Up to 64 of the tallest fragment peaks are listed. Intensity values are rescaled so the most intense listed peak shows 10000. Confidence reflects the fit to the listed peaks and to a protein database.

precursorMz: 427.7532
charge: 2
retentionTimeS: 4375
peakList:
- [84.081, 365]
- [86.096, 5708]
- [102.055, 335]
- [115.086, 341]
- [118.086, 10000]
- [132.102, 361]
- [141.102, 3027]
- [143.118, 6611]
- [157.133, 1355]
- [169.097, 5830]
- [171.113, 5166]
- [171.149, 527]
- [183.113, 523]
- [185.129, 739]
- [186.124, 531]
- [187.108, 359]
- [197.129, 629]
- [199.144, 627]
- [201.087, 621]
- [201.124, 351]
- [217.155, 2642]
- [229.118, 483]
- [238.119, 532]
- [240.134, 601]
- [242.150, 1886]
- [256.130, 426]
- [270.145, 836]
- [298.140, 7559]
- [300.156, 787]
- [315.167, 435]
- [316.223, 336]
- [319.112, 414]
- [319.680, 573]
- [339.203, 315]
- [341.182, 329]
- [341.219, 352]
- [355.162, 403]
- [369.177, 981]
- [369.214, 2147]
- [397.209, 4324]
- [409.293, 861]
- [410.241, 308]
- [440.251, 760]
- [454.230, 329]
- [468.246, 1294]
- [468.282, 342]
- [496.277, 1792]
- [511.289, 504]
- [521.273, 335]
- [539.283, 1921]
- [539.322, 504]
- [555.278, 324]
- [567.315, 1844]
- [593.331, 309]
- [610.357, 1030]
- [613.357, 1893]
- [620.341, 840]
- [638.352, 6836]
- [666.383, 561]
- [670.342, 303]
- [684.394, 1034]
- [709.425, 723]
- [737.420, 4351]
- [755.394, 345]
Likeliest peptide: GLAPAEVVV
P(correct): 0.99
PTMs: none; Molecular formula: C39H67N9O12; Precursor error: +1.1 ppm
Annotated peaks:
| m/z | ion |
|---|---|
| 86.096 | Imm-L/I |
| 102.055 | Imm-E |
| 118.086 | y1 |
| 141.102 | internal AP-CO |
| 143.118 | a2 |
| 157.133 | internal LA-CO |
| 169.097 | internal AP |
| 171.113 | b2 |
| 185.129 | internal LA |
| 199.144 | y2-H2O |
| 201.087 | internal AE |
| 201.124 | internal EV-CO |
| 217.155 | y2 |
| 229.118 | internal EV |
| 240.134 | internal APA |
| 242.150 | b3 |
| 298.140 | internal PAE |
| 300.156 | internal AEV |
| 316.223 | y3 |
| 339.203 | b4 |
| 369.177 | internal APAE |
| 397.209 | internal PAEV |
| 410.241 | b5 |
| 496.277 | internal PAEVV |
| 511.289 | a6 |
| 521.273 | b6-H2O |
| 539.283 | b6 |
| 610.357 | a7 |
| 613.357 | y6 |
| 620.341 | b7-H2O |
| 638.352 | b7 |
| 666.383 | y7-H2O |
| 684.394 | y7 |
| 709.425 | a8 |
| 737.420 | b8 |

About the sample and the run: Organism of origin: Homo sapiens. The sample: run type: fraction series; strain: SK-N-MC expressing HLA-A*02:01; material: cells; health: Ewing sarcoma; treatment: interferon gamma; dose: 100 IU/mL; time: 24 h; extract: HLA class I peptides (bb7.2 immunoprecipitation); fraction: 9. The experiment did not involve protease digestion of the sample. Run on Orbitrap Fusion, fragmented with HCD.